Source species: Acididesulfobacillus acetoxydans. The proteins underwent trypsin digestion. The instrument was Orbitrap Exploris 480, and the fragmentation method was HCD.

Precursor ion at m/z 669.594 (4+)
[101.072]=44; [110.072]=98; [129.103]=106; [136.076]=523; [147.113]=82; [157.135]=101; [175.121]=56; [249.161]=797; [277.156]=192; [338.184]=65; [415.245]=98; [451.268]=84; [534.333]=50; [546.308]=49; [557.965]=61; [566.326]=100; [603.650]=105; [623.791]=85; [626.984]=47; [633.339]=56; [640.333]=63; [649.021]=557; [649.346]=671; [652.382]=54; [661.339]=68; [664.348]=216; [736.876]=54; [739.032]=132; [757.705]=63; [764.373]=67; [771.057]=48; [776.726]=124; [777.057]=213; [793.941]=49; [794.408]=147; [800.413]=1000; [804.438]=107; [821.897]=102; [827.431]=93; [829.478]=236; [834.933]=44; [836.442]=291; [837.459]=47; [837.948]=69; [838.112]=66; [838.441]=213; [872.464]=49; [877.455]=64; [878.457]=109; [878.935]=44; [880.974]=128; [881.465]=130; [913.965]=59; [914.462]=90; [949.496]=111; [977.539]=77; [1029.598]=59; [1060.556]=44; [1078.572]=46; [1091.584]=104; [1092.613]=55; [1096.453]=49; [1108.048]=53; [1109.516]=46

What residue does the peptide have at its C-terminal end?
K, that is, lysine.

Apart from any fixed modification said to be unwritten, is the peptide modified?
No, nothing to report.

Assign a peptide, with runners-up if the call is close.
YIAIDDSHSSGPELVNGEKFRAAAK 0.99

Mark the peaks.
{"147.113": "y(1)", "546.308": "y(10)++", "652.382": "y(12)++", "793.941": "y(15)++", "837.459": "y(16)++", "880.974": "y(17)++", "949.496": "y(18)++", "633.339": "y(18)+++", "1108.048": "y(21)++", "739.032": "y(21)+++", "776.726": "y(22)+++", "800.413": "y(23)+++", "838.112": "y(24)+++", "277.156": "b(2)", "129.103": "y(1)-H2O", "872.464": "y(17)-NH3++", "249.161": "a(2)", "110.072": "immonium H", "136.076": "immonium Y", "777.057": "y(22)+++ isotope"}
Probable co-eluting peptide: GDQHVQVLVTVPTKLNEK, 3+, precursor 669.04. Ions: b(7) 764.373, y(7) 829.478, b(8) 877.455, y(9) 1029.598